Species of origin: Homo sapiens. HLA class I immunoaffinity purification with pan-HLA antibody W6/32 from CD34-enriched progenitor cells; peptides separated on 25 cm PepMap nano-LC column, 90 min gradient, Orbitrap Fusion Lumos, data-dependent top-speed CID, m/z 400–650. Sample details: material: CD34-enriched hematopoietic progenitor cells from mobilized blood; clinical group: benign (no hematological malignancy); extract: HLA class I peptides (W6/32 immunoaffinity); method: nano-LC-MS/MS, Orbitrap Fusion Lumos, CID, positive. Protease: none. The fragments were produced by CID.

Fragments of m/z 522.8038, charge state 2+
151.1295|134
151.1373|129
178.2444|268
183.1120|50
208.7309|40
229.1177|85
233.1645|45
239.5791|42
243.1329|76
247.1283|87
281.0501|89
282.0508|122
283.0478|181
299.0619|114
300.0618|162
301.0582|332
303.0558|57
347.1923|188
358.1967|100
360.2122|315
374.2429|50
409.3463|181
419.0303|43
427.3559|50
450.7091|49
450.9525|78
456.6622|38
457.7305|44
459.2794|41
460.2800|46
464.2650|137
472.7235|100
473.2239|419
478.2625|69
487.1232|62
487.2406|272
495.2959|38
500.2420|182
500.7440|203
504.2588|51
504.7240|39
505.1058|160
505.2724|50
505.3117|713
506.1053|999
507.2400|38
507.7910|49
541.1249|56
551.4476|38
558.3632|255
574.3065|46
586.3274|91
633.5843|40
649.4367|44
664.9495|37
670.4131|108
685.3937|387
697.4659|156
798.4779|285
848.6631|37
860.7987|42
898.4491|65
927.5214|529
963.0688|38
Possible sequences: {"ILIMDVIEV": 0.99}
Chemical formula: C48H85N9O14S | Monoisotopic mass: 1043.5937 Da | Matched intensity: 21% | Backbone bonds with an ion: 5 of 8 | Protein: Cleavage and polyadenylation specificity factor subunit 1 (CPSF1, Q10570) | Location: 1139-1147 | Stretches of unproven order: I1-M4
Fragment assignments:
247.1283 → y2
360.2122 → y3
459.2794 → y4
574.3065 → y5
586.3274 → b5
685.3937 → b6
798.4779 → b7
927.5214 → b8
229.1177 → y2-H2O